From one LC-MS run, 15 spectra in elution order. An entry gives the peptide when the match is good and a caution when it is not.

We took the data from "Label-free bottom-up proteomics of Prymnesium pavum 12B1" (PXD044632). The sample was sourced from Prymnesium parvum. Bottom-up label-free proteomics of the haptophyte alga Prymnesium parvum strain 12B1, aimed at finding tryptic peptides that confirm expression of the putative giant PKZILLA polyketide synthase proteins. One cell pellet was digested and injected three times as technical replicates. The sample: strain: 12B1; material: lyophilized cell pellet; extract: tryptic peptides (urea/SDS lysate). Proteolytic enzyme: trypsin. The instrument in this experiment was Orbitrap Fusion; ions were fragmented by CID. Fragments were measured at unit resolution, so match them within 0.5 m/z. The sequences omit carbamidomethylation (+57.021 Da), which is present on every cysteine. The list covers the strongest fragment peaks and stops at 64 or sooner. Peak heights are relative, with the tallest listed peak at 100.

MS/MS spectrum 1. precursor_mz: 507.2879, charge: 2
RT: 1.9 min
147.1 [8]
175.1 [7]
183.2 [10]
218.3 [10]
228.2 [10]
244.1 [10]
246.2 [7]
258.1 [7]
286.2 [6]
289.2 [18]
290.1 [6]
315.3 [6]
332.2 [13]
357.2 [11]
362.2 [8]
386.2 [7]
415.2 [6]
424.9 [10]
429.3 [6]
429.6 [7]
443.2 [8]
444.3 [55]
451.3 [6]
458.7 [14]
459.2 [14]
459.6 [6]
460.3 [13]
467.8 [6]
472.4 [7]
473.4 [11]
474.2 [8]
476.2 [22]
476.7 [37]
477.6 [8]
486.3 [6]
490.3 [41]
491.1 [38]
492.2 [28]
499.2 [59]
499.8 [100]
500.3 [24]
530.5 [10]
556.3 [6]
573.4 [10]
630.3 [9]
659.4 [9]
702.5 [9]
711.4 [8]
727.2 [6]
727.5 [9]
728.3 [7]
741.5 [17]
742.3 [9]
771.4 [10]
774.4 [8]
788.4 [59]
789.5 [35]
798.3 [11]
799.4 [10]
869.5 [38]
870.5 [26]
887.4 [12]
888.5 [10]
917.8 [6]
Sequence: TALATPLGNR
Probability: 60%
Peaks accounted for: 175.1 [y1], 289.2 [y2], 459.2 [y4], 556.3 [y5], 286.2 [b3], 357.2 [b4], 711.4 [y7-NH3], 258.1 [a3], 499.2 [precursor-NH3++]

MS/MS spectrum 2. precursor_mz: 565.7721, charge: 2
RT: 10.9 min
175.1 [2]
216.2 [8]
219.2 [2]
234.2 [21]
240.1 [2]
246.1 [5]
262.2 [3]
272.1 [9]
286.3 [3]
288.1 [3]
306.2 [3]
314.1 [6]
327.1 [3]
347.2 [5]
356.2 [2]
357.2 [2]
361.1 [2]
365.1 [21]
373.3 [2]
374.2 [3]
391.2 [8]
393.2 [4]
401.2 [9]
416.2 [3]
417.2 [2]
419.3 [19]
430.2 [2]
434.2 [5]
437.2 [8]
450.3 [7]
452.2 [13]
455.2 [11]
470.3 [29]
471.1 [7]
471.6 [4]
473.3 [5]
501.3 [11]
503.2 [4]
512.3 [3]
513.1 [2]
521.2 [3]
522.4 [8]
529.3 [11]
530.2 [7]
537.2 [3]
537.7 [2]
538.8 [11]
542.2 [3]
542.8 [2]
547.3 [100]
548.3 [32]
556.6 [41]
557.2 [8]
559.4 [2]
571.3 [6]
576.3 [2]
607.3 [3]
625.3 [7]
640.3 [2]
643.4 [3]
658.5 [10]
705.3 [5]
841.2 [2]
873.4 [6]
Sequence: EQSQSTPTPR
Probability: 99%
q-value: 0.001
From protein: Myosin motor domain-containing protein (AB1Y20_023412, A0AB34JGY1)
Organism: Prymnesium parvum
Peaks accounted for: 175.1 [y1], 272.1 [y2], 373.3 [y3], 470.3 [y4], 571.3 [y5], 658.5 [y6], 873.4 [y8], 501.3 [y9++], 473.3 [b4], 356.2 [y3-NH3], 452.2 [y4-H2O], 640.3 [y6-H2O], 240.1 [b2-H2O], 327.1 [b3-H2O], 455.2 [b4-H2O], 542.2 [b5-H2O], 643.4 [b6-H2O], 556.6 [precursor-H2O++]

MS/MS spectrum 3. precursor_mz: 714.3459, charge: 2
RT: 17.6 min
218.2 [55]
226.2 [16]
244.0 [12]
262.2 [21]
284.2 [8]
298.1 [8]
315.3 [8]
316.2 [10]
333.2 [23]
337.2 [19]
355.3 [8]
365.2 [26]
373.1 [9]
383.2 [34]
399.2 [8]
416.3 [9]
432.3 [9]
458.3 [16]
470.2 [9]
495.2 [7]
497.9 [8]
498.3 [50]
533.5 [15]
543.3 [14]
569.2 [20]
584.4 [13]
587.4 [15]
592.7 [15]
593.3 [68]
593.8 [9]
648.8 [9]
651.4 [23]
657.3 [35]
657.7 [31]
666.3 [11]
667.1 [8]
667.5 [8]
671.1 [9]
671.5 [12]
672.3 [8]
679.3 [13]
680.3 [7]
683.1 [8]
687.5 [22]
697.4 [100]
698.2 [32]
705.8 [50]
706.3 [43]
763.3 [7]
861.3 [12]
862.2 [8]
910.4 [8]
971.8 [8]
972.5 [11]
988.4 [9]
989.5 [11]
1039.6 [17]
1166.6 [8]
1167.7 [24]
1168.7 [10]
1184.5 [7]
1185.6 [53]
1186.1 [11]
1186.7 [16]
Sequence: unassigned

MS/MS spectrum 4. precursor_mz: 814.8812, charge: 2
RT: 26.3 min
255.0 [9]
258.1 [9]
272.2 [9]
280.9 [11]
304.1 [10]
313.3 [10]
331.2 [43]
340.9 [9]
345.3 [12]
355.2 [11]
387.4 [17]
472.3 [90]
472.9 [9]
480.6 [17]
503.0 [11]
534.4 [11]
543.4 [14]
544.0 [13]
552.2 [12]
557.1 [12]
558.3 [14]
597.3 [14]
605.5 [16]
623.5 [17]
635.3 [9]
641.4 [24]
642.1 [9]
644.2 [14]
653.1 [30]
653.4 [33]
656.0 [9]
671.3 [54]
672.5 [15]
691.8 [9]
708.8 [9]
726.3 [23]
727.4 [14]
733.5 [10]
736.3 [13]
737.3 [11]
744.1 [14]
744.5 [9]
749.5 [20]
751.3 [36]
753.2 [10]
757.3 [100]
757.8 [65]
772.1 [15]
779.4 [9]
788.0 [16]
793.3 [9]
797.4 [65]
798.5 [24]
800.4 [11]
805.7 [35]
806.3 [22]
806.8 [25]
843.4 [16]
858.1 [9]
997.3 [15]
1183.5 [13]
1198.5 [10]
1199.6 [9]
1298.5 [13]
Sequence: DGAQATAEVDQPDRR
Probability: 90%
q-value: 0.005
From protein: Ubiquitin-like domain-containing protein (AB1Y20_015983, A0AB34K2H5)
Organism: Prymnesium parvum
Peaks accounted for: 331.2 [y2], 671.3 [y5], 757.3 [y14++], 544.0 [b6], 744.1 [b8], 843.4 [b9], 1183.5 [b12], 1298.5 [b13], 355.2 [b4-NH3], 597.3 [b7-H2O], 726.3 [b8-H2O], 543.4 [y4 or y9++], 805.7 [precursor-H2O++], 672.5 [y5 isotope], 727.4 [b8-H2O isotope]

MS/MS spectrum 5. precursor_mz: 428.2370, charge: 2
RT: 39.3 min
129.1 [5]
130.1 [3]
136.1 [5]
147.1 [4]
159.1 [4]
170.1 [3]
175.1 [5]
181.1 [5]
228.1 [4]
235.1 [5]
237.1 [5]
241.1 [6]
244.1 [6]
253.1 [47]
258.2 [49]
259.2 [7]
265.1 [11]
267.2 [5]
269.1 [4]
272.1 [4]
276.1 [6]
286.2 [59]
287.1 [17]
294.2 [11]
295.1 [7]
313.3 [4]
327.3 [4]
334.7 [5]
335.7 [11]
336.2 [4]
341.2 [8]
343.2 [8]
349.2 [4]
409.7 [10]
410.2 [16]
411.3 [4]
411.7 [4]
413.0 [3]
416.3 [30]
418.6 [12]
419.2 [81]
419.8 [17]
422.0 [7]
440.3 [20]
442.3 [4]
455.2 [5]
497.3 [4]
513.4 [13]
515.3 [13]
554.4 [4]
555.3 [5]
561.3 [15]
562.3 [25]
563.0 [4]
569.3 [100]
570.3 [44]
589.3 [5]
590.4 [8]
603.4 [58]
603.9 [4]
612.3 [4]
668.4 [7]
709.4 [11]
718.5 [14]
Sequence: not identified

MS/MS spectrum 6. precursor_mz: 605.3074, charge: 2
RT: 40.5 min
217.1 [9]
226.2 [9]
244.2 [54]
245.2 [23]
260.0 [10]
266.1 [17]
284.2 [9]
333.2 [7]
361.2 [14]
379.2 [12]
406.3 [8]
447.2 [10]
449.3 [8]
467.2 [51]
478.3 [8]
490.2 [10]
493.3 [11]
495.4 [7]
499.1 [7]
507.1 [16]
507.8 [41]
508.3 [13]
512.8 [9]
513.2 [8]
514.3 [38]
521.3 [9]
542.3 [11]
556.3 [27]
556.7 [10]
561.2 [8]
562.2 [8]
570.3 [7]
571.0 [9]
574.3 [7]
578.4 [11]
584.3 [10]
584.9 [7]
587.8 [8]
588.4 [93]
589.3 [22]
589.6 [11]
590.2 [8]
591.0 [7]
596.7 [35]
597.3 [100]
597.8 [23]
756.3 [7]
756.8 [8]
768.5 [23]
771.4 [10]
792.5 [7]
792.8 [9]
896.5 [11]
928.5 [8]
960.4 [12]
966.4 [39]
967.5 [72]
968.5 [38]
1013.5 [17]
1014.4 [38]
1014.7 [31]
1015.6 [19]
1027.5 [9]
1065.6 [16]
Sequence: no confident match

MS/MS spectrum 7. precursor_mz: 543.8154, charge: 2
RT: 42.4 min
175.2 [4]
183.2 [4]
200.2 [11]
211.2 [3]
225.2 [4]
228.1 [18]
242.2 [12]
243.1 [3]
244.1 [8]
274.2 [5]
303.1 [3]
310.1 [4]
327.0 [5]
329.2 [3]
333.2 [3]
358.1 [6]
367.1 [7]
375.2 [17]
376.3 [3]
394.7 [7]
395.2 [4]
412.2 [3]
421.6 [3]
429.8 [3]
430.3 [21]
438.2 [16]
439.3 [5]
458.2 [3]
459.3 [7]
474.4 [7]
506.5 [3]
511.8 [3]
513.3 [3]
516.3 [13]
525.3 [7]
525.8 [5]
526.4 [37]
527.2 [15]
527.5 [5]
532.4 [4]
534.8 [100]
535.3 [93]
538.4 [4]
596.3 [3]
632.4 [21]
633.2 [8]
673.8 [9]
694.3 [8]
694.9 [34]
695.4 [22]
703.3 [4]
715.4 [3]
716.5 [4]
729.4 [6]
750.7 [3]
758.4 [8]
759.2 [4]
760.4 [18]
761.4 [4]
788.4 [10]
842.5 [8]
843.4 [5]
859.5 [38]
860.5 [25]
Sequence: QVVGASAVTVR
Probability: 98%
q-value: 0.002
Peaks accounted for: 175.2 [y1], 274.2 [y2], 375.2 [y3], 474.4 [y4], 632.4 [y6], 703.3 [y7], 760.4 [y8], 859.5 [y9], 430.3 [y9++], 228.1 [b2], 842.5 [y9-NH3], 211.2 [b2-NH3], 367.1 [b4-NH3], 438.2 [b5-NH3], 525.3 [b6-NH3], 596.3 [b7-NH3], 694.3 [b8-H2O], 695.4 [b8-NH3], 200.2 [a2], 534.8 [precursor-H2O++], 376.3 [y3 isotope], 439.3 [b5-NH3 isotope], 633.2 [y6 isotope], 761.4 [y8 isotope], 843.4 [y9-NH3 isotope], 860.5 [y9 isotope]

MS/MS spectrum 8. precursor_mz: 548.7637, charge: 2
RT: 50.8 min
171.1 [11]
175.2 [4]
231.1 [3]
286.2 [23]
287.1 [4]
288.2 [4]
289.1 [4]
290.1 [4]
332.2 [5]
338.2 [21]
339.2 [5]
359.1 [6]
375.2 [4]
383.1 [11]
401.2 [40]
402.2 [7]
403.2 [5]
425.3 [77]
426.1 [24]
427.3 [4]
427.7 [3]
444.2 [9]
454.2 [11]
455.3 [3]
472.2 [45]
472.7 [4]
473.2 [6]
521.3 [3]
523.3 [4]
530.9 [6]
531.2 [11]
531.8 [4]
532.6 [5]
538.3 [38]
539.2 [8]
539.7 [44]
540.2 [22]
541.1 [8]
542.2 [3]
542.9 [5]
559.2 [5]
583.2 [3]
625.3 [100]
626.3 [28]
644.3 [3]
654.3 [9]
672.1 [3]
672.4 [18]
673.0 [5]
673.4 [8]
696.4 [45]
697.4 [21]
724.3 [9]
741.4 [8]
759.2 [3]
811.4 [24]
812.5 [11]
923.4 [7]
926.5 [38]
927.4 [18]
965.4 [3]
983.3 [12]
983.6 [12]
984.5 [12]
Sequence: ADGDLYVSTR
Probability: 30%
Peaks accounted for: 175.2 [y1], 625.3 [y5], 359.1 [b4], 472.2 [b5], 454.2 [b5-H2O], 444.2 [y4-H2O or a5], 539.7 [precursor-H2O++], 455.3 [b5-H2O isotope], 626.3 [y5 isotope]

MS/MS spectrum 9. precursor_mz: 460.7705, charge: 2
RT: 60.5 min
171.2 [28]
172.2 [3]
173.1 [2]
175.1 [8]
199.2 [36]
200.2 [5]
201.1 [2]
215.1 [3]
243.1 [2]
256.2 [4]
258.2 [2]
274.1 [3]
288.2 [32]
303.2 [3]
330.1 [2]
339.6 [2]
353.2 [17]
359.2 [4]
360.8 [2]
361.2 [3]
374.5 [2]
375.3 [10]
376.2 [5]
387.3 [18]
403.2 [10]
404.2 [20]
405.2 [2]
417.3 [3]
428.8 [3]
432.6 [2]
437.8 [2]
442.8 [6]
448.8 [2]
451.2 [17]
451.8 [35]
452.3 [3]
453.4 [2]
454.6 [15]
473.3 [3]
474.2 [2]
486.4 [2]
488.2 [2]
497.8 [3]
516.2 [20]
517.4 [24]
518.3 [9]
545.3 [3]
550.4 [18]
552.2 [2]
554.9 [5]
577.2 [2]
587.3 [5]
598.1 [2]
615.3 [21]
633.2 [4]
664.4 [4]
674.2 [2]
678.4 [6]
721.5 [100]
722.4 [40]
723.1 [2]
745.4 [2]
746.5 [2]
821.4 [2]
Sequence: none found

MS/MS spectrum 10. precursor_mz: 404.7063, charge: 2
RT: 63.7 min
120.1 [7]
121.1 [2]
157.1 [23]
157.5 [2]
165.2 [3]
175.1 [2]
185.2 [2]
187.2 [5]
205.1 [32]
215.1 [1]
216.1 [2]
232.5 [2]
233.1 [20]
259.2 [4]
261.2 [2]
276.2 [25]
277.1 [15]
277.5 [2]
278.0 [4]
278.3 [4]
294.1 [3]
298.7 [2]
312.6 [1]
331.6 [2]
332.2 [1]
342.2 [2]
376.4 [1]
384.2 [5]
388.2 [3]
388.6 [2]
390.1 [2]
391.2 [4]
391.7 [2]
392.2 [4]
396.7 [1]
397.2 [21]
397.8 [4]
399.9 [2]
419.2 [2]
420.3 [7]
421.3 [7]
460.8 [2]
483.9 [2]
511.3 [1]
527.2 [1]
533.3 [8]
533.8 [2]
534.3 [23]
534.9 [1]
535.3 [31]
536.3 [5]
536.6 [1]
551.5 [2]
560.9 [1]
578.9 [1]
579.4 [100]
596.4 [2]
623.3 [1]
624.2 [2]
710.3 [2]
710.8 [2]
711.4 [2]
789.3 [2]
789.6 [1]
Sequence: unassigned

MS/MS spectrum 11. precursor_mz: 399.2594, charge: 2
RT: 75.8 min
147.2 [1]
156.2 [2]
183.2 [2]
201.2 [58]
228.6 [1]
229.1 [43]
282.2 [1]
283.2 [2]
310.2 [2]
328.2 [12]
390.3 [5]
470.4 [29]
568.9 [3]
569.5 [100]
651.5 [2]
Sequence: DIVPILK
Probability: 70%
Peaks accounted for: 147.2 [y1], 470.4 [y4], 569.5 [y5], 229.1 [b2], 328.2 [b3], 651.5 [b6], 310.2 [b3-H2O], 201.2 [a2], 390.3 [precursor-H2O++]

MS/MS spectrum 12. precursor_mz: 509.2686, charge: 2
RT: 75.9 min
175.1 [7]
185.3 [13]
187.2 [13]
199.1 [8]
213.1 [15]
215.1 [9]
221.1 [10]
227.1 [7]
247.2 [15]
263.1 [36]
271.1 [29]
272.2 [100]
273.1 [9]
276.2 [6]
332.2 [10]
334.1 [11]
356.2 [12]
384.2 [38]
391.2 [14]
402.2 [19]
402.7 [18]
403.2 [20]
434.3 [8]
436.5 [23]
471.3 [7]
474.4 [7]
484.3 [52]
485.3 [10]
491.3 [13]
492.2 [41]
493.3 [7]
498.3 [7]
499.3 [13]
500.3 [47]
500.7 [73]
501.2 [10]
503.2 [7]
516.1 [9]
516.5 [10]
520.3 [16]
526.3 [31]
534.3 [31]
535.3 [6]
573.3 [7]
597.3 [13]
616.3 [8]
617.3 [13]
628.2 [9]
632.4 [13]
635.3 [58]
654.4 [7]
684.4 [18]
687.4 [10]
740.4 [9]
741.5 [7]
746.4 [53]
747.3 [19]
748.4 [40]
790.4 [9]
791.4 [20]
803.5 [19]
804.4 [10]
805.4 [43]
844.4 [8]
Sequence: YGLSLPDPR
Probability: 90%
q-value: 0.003
From protein: C2 domain-containing protein (AB1Y20_014132, A0AB34IHM8)
Organism: Prymnesium parvum
Peaks accounted for: 175.1 [y1], 272.2 [y2], 484.3 [y4], 597.3 [y5], 684.4 [y6], 221.1 [b2], 334.1 [b3], 534.3 [b5], 746.4 [b7], 403.2 [b4-H2O], 500.7 [precursor-H2O++], 485.3 [y4 isotope], 535.3 [b5 isotope], 747.3 [b7 isotope]

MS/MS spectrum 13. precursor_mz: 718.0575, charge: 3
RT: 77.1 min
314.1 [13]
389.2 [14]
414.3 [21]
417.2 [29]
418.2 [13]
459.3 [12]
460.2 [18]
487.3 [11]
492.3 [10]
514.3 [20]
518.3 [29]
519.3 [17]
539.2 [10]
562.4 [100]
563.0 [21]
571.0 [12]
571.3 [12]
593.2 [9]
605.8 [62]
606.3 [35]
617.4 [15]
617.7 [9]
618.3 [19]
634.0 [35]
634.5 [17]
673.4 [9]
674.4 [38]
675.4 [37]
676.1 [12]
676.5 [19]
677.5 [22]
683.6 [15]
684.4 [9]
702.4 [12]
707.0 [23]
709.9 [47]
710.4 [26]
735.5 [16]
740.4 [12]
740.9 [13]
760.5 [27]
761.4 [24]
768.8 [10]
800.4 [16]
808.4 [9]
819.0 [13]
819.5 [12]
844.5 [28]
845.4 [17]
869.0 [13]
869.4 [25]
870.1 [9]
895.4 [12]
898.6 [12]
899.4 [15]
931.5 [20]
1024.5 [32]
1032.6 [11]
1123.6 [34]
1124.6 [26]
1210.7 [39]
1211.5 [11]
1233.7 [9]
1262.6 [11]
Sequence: no reliable match

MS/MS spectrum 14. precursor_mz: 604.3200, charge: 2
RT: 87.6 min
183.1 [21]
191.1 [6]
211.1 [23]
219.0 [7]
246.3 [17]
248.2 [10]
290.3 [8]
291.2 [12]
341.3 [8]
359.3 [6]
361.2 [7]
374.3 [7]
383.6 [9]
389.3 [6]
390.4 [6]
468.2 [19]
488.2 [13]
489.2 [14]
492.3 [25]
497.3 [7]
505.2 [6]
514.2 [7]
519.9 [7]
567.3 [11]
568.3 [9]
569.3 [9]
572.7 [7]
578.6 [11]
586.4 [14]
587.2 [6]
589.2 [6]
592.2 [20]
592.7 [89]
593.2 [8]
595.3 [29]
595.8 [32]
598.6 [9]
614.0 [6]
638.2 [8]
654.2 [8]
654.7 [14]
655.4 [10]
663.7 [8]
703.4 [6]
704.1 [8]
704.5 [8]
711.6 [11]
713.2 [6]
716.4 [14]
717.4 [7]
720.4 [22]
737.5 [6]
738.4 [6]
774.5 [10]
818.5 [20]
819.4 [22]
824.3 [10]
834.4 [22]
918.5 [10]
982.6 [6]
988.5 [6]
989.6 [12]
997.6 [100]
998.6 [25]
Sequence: SSATRISATSAR
Probability: 50%
Peaks accounted for: 505.2 [y5], 592.7 [y6], 703.4 [b7], 774.5 [b8], 598.6 [b6-H2O], 246.3 [y2 or b3], 595.8 [precursor-H2O++]

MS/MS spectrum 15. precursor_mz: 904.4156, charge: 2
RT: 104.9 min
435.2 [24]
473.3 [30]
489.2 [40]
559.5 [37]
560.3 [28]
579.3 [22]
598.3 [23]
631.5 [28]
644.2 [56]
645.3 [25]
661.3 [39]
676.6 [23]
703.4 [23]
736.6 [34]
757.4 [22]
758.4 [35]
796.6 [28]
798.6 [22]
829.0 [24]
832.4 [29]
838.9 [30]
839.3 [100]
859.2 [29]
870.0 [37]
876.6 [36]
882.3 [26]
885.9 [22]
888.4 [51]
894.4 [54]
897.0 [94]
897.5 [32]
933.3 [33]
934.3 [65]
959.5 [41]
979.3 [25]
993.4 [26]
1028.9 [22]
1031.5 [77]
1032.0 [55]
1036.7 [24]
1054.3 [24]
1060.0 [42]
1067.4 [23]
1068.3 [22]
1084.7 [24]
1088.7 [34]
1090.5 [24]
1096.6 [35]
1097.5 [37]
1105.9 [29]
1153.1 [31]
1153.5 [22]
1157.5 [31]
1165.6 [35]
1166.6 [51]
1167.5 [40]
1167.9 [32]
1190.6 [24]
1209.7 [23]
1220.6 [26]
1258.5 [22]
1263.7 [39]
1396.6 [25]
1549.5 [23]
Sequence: not identified